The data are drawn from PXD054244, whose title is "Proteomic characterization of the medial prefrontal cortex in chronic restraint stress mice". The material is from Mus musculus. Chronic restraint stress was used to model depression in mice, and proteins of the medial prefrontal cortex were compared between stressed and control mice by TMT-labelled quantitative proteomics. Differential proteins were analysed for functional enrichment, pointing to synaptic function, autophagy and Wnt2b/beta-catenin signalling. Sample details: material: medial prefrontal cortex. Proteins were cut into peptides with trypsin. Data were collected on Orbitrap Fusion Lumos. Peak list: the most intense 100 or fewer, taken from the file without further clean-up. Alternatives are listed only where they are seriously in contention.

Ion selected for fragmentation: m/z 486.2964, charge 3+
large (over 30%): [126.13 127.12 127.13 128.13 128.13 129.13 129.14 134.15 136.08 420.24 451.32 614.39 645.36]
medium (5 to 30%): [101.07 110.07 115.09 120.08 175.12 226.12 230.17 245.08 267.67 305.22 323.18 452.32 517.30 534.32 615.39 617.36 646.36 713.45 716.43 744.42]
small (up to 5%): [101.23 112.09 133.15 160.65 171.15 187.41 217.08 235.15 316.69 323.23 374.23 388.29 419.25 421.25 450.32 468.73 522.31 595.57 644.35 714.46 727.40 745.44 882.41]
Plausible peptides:
* [TMTpro]-DPQVVYK[TMTpro] (prob. 99%)
Elemental formula: C55[13C]14H111N11[15N]4O18
Precursor error: +6.2 ppm
Explained intensity: 85%
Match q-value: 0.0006
Protein match: Phosphatidate cytidylyltransferase, mitochondrial (Tamm41, Q3TUH1)
Residues: 223-229
Protein's organism: Mus musculus
Measured neutral mass: 1455.867 Da
Order not shown by the fragments: none
Marked peaks: 101.07 -> Imm-Q, 126.13 -> reporter ion, 127.12 -> reporter ion, 127.13 -> reporter ion, 128.13 -> reporter ion, 128.13 -> reporter ion, 129.13 -> reporter ion, 129.14 -> reporter ion, 133.15 -> reporter ion, 134.15 -> reporter ion, 136.08 -> Imm-Y, 226.12 -> internal PQ, 305.22 -> intact tag, 420.24 -> b1, 421.25 -> b1 13C, 451.32 -> y1, 452.32 -> y1 13C, 517.30 -> b2, 614.39 -> y2, 615.39 -> y2 13C, 617.36 -> a3, 645.36 -> b3, 646.36 -> b3 13C, 713.45 -> y3, 714.46 -> y3 13C, 716.43 -> a4, 727.40 -> b4-NH3, 744.42 -> b4